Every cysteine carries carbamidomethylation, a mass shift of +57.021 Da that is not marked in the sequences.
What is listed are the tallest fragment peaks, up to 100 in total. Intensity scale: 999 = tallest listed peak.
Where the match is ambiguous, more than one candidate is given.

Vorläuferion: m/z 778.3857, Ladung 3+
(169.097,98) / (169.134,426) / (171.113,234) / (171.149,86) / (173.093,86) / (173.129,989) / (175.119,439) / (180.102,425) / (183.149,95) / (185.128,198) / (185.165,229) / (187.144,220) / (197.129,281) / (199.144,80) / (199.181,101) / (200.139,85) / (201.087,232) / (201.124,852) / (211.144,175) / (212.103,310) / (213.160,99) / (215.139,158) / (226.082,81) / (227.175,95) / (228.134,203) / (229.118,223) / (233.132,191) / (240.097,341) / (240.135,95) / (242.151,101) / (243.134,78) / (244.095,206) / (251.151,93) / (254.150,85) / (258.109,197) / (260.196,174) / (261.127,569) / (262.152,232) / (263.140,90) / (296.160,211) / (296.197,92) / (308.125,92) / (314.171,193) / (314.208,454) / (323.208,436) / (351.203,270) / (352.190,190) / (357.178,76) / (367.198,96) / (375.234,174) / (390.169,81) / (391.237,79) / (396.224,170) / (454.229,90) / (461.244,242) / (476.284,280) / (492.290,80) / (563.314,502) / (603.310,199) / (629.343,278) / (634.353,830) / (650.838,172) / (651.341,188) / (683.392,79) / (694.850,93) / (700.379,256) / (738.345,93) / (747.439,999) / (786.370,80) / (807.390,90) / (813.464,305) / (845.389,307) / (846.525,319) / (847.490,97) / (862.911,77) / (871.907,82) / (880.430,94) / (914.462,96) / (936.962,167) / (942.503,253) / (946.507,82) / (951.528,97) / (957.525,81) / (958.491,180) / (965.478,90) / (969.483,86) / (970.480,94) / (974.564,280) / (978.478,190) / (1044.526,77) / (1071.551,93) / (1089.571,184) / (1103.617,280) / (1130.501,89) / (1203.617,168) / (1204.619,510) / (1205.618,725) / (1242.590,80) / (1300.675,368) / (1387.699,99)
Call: SLLM(+15.99)LEQDSPNFELAHTMLK, probability 0.99
Elemental formula: C102H165N25O33S2
Monoisotopic mass: 2332.1443 Da
Bond coverage: 15 of 19
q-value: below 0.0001
From protein: Tetratricopeptide repeat protein (MXAN_5319, Q1D1K3)
Residues: 525-544
Stretches of unproven order: S1-L2, E6-D8, L19-K20
Fragment annotation:
* 173.13 = a(2)
* 201.12 = b(2)
* 260.20 = y(2)
* 296.16 = internal ELA-H2O
* 296.20 = b(3)-H2O
* 314.17 = internal ELA
* 314.21 = b(3)
* 390.17 = internal M(+15.99)LE
* 391.24 = y(3)
* 461.24 = b(4)
* 492.29 = y(4)
* 629.34 = y(5)
* 650.84 = y(11)(2+)
* 651.34 = y(11)(2+) isotope
* 700.38 = y(6)
* 807.39 = y(14)-NH3(2+)
* 813.46 = y(7)
* 871.91 = y(15)-NH3(2+)
* 880.43 = y(15)(2+)
* 936.96 = y(16)(2+)
* 942.50 = y(8)
* 969.48 = b(9)-CH4SO
* 970.48 = b(9)-CH4SO isotope
* 1071.55 = y(9)-H2O
* 1089.57 = y(9)
* 1203.62 = y(10)
* 1300.68 = y(11)
* 1387.70 = y(12)

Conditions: Origin (species): Myxococcus xanthus DK 1622. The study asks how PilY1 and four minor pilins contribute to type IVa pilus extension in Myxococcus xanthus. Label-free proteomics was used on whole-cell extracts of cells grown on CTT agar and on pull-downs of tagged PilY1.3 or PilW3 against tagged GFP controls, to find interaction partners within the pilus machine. The sample: strain: DK1622 derivative. The digest was prepared with trypsin. The data come from Q Exactive.